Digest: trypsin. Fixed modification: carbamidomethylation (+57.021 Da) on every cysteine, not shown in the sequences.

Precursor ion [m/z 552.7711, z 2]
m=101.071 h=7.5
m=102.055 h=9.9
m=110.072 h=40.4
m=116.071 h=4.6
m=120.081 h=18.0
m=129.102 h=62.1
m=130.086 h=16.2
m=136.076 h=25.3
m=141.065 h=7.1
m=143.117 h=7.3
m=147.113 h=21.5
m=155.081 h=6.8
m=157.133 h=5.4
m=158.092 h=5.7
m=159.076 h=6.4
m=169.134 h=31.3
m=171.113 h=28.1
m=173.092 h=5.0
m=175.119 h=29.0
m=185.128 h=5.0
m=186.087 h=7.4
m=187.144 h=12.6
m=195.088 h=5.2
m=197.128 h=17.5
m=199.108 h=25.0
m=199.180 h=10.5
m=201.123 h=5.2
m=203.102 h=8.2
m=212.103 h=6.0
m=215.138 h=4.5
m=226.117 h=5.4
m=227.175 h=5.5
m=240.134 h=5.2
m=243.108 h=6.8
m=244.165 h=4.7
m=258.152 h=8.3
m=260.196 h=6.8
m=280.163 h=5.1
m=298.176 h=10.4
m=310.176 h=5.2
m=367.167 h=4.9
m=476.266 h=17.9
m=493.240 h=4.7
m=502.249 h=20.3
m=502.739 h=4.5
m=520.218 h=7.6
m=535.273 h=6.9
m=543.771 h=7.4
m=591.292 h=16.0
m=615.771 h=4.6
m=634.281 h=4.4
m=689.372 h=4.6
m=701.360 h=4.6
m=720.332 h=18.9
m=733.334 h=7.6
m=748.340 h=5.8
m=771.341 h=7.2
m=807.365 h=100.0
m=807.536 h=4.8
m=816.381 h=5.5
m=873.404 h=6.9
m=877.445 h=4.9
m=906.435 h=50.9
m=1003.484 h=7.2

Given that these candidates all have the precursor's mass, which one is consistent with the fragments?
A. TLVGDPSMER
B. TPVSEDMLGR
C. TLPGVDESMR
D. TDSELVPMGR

B, namely TPVSEDMLGR.

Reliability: firm, 99%
Annotated peaks:
102.055	imm. E
158.092	y1-NH3
169.134	int(PV-CO)
171.113	a2
175.119	y1
197.128	int(PV)
199.108	b2
280.163	b3-H2O
298.176	b3
476.266	y4
493.240	y9-H2O 2+
502.249	y9 2+
543.771	precursor-H2O 2+
591.292	y5
720.332	y6
807.365	y7
873.404	b8
906.435	y8
1003.484	y9